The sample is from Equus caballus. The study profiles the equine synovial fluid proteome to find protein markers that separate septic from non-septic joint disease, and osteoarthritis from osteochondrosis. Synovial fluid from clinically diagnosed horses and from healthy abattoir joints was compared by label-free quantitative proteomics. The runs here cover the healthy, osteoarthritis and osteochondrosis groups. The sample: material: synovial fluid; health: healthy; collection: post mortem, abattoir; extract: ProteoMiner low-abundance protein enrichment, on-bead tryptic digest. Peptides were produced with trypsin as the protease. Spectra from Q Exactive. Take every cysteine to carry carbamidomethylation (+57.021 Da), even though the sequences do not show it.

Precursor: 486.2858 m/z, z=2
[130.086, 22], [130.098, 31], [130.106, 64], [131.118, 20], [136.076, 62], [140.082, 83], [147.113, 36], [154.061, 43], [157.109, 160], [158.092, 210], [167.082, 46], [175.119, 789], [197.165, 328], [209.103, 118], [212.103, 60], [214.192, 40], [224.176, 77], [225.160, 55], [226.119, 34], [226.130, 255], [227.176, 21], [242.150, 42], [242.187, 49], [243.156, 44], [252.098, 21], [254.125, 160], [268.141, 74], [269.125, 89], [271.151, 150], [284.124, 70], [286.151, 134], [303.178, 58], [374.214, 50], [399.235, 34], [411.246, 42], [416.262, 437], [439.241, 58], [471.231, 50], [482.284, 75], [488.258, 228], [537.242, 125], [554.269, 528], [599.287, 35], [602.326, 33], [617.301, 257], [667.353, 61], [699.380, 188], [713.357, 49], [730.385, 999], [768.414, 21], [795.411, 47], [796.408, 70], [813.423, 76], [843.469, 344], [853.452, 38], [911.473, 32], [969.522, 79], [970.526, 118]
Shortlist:
- KILENAQR: 99%
Chemical formula: C41H74N14O13; Precursor error: +1.1 ppm; Bonds covered: 7 of 7; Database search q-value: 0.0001; Taxon: Equus caballus; Measured neutral mass: 970.557 Da; Stretches of unproven order: none
Marked peaks: y1-H2O 157.109 | y1-NH3 158.092 | y1 175.119 | a2 214.192 | b2-H2O 224.176 | b2-NH3 225.160 | internal-IL 227.176 | b2 242.187 | y2-NH3 286.151 | y2 303.178 | y3 374.214 | y4-NH3 471.231 | y4 488.258 | y5-H2O 599.287 | y5 617.301 | y6-NH3 713.357 | y6 730.385 | y7 843.469